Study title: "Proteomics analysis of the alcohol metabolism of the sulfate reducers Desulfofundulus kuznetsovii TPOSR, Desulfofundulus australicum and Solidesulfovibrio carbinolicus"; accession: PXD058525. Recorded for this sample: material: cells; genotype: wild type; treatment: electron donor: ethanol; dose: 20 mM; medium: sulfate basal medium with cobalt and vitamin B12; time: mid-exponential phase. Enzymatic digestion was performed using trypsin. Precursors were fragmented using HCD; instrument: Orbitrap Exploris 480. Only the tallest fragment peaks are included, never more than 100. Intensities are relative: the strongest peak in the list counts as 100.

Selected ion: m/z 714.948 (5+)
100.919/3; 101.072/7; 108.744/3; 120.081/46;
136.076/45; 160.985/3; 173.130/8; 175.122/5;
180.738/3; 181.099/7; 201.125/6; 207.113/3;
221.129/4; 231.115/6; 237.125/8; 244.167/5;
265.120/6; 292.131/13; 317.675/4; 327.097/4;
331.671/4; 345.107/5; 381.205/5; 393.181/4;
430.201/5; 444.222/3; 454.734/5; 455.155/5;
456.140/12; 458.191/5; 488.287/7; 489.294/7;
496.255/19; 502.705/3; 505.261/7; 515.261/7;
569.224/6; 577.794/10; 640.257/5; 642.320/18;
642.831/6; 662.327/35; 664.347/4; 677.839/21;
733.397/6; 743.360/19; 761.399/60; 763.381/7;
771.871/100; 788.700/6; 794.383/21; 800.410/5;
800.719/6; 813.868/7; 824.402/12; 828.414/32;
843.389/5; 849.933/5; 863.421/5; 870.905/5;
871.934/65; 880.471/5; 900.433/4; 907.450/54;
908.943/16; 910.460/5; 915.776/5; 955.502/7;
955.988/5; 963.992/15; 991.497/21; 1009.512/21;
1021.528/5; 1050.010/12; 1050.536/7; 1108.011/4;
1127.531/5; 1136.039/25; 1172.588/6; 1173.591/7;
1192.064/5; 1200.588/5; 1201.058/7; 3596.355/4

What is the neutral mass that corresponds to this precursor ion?
3569.704 Da, where the mass equals 5 times (m/z − 1.00728).

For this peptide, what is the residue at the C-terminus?
Arginine, written R.

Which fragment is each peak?
- 175.122: y1 +R
- 181.099: y3^2+ +GE
- 910.460: y8
- 577.794: y10^2+ +IM
- 642.320: y11^2+ +E
- 677.839: y12^2+ +A
- 743.360: y13^2+ +M
- 771.871: y14^2+ +G
- 828.414: y15^2+ +I
- 871.934: y16^2+ +S
- 907.450: y17^2+ +A
- 963.992: y18^2+ +L
- 1050.010: y20^2+ +GD
- 1136.039: y22^2+ +GD
- 444.222: b4
- 515.261: b5 +A
- 662.327: b6 +F
- 331.671: b6^2+
- 761.399: b7 +V
- 381.205: b7^2+
- 454.734: b8^2+ +F
- 1009.512: b9 +T
- 505.261: b9^2+
- 1172.588: b10 +Y
- 863.421: y16-NH3^2+
- 1127.531: y22-NH3^2+
- 991.497: b9-H2O
- 496.255: b9-H2O^2+
- 813.868: b15-H2O^2+
- 870.905: b16-NH3^2+
- 173.130: internal SI-CO
- 201.125: internal SI
- 237.125: internal TY-CO
- 265.120: internal TY
- 292.131: internal YQ
- 345.107: internal GDGD
- 393.181: internal TYQ
- 101.072: imm Q
- 120.081: imm F
- 136.076: imm Y
- 1173.591: b10 M+1

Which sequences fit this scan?
1) ARTDAFVFTYQGDGDLASIGMAEIMHAANRGER, probability 99%